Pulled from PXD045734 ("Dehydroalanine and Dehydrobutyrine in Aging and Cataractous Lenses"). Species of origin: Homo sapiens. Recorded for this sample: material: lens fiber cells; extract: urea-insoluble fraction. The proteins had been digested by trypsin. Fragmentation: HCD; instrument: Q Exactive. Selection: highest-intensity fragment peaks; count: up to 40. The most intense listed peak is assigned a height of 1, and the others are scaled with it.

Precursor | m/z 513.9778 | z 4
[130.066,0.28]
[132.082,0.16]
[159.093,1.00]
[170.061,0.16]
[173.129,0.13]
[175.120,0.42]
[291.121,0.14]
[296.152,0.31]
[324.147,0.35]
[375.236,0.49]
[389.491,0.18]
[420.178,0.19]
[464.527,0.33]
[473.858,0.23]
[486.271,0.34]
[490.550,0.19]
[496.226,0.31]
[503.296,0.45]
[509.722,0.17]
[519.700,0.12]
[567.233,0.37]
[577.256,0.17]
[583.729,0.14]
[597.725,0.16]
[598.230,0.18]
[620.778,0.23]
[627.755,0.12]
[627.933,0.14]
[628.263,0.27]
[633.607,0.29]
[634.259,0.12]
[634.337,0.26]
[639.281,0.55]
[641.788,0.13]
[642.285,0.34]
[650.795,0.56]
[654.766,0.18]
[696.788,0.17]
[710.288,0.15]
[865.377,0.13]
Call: not identified